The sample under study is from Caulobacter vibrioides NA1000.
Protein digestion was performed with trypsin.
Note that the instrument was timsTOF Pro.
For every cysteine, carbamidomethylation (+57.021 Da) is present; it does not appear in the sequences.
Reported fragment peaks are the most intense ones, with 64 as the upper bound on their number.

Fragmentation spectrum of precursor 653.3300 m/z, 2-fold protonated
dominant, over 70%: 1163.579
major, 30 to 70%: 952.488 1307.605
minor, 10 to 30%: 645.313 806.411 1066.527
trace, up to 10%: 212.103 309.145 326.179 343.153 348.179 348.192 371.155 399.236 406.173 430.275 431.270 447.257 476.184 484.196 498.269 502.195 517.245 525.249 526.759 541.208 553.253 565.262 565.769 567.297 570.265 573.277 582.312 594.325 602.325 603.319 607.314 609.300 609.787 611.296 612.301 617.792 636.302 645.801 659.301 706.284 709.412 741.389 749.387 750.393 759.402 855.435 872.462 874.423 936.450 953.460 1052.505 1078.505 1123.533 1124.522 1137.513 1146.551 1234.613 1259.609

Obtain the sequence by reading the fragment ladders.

The precursor at m/z 653.3300 with charge 2+ has a neutral mass of 1304.645 Da.

y ions read from the C-terminal end; the starting point is water plus a proton (19.018):
y? 348.192: +329.174 = a stretch that the mass alone does not identify
y? 447.257: +99.065 = V
y? 594.325: +147.068 = F
y? 741.389: +147.064 = F
y? 855.435: +114.046 = N
y? 952.488: +97.053 = P
y? 1066.527: +114.039 = N
y? 1163.579: +97.052 = P
y? 1234.613: +71.034 = A
From the final y ion to the whole peptide (MH+): 71.04 = A

The steps fix AAPNPNFFV[329.174], where a mass stands for residues that they leave open.

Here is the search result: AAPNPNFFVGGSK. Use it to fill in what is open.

GGSK accounts for the 329.174 gap (calc. 329.170).
Whole peptide: calculated 1304.651 Da, measured 1304.645.

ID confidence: 99%
Labelled peaks: 212.103 = PN internal, 348.192 = y4, 447.257 = y5, 525.249 = y10-NH3++, 565.262 = b6, 570.265 = PNPNF internal, 594.325 = y6, 609.300 = y12-NH3++, 741.389 = y7, 855.435 = y8, 952.488 = y9, 1066.527 = y10, 1146.551 = y11-NH3, 1163.579 = y11, 1234.613 = y12